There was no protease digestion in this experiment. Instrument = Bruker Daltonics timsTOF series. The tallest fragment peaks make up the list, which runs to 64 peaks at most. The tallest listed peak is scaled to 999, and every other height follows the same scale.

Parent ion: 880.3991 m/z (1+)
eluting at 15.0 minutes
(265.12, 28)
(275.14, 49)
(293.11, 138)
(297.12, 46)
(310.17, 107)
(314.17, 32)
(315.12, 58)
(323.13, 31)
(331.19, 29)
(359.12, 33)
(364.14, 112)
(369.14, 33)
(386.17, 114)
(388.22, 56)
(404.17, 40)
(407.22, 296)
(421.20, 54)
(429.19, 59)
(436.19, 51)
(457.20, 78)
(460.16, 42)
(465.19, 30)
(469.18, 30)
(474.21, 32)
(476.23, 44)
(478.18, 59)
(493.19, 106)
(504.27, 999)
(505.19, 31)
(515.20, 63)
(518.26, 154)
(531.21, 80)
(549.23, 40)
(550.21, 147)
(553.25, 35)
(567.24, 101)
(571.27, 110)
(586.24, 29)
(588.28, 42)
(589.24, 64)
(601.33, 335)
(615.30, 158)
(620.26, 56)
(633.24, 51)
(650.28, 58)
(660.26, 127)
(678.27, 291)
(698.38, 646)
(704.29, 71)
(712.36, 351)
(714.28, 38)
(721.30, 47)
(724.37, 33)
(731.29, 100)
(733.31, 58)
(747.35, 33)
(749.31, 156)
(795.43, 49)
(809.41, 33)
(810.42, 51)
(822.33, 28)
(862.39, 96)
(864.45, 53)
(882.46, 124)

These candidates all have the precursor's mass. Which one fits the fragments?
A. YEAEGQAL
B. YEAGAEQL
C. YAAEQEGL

YEAEGQAL, labeled A.

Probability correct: 99%
Interpreted peaks: 265.12 a2, 293.11 b2, 297.12 int EGQ-H2O, 315.12 int EGQ, 331.19 y3, 364.14 b3, 386.17 int AEGQ, 388.22 y4, 465.19 a4, 493.19 b4, 550.21 b5, 571.27 y6-NH3, 588.28 y6, 650.28 a6, 660.26 b6-H2O, 678.27 b6, 721.30 a7, 731.29 b7-H2O, 749.31 b7, 862.39 precursor-H2O